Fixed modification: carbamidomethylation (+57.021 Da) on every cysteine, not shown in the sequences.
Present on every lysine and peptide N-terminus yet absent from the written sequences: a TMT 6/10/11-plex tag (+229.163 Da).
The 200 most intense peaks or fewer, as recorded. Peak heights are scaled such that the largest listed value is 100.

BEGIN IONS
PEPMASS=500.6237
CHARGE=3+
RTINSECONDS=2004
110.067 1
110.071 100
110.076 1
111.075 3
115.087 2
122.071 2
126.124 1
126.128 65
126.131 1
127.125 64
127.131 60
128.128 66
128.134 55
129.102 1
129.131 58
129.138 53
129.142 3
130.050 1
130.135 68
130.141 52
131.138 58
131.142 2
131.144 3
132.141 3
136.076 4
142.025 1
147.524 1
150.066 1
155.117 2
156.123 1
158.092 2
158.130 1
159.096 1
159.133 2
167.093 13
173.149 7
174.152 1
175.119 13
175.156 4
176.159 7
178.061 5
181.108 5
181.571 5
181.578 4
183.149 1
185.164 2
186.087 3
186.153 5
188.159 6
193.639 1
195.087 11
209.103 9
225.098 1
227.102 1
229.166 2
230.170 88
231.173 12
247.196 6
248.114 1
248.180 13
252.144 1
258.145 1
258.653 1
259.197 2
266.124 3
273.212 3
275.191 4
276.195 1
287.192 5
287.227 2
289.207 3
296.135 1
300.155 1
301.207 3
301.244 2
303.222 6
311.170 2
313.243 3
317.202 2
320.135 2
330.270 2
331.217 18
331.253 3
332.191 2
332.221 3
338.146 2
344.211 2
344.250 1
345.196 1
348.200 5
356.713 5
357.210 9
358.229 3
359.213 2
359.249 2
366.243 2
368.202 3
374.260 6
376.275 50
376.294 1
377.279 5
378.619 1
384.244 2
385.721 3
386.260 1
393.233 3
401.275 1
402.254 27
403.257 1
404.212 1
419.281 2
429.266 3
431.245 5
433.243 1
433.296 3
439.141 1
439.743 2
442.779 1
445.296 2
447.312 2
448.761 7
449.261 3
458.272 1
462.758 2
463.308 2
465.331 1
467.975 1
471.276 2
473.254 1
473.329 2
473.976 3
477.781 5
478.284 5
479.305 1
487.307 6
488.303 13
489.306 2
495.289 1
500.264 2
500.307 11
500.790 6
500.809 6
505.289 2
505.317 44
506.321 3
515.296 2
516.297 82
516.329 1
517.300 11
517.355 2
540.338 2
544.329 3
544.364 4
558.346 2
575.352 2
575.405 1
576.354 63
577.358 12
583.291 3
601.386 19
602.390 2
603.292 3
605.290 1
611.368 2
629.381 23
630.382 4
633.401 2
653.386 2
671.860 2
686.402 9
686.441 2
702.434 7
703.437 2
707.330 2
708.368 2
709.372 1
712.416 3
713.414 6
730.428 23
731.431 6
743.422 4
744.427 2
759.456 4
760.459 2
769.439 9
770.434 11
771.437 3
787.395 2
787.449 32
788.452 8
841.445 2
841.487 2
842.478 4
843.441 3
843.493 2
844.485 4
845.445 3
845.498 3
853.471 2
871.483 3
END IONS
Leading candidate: TANLTGHAEK
Chance of being right: 99%
PTMs: only the fixed ones; Precursor mass error: -1.1 ppm; Cleavages seen: 9 of 9; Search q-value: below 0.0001; From protein: Ribosomal protein S6 kinase alpha-5 (Rps6ka5, Q8C050); Position in protein: 33-42; Protein's organism: Mus musculus; Neutral mass: 1498.849 Da
Marked peaks: 110.071 (imm(H)), 111.075 (imm(H) isotope), 126.124 (reporter), 126.128 (reporter), 126.131 (reporter), 127.125 (reporter), 127.131 (reporter), 128.128 (reporter), 128.134 (reporter), 129.131 (reporter), 129.138 (reporter), 129.142 (reporter), 130.135 (reporter), 130.141 (reporter), 131.138 (reporter), 131.142 (reporter), 131.144 (reporter), 132.141 (reporter isotope), 158.092 (AN-CO internal), 167.093 (GH-CO internal), 181.108 (HA-CO internal), 186.087 (AN internal), 195.087 (GH internal), 209.103 (HA internal), 230.170 (cleaved tag), 231.173 (cleaved tag isotope), 266.124 (GHA internal), 296.135 (TGH internal), 303.222 (a1), 320.135 (HAE-H2O internal), 331.217 (b1), 332.221 (b1 isotope), 338.146 (HAE internal), 357.210 (y4++), 359.249 (y1-NH3), 374.260 (a2), 376.275 (y1), 377.279 (y1 isotope), 384.244 (b2-H2O), 385.721 (y5++), 402.254 (b2), 403.257 (b2 isotope), 462.758 (b7++), 487.307 (y2-H2O), 488.303 (a3), 489.306 (a3 isotope), 505.317 (y2), 506.321 (y2 isotope), 516.297 (b3), 517.300 (b3 isotope), 558.346 (y3-H2O), 576.354 (y3), 577.358 (y3 isotope), 601.386 (a4), 602.390 (a4 isotope), 611.368 (b4-H2O), 629.381 (b4), 630.382 (b4 isotope), 702.434 (a5), 703.437 (a5 isotope), 712.416 (b5-H2O), 713.414 (y4), 730.428 (b5), 731.431 (b5 isotope), 759.456 (a6), 760.459 (a6 isotope), 769.439 (b6-H2O), 770.434 (y5), 771.437 (y5 isotope), 787.449 (b6), 788.452 (b6 isotope), 853.471 (y6-H2O), 871.483 (y6)

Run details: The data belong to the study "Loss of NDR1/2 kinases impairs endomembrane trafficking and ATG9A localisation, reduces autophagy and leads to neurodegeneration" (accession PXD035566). The sample material stems from Mus musculus. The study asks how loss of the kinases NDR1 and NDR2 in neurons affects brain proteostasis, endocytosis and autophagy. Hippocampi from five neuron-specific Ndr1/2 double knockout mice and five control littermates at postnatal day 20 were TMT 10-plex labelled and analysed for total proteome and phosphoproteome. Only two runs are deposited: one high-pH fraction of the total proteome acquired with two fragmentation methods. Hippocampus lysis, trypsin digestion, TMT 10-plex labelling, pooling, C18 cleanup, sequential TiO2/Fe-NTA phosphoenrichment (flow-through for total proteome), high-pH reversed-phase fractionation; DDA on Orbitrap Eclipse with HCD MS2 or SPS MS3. Enzyme: trypsin. Fragmentation: HCD; instrument: Orbitrap Eclipse.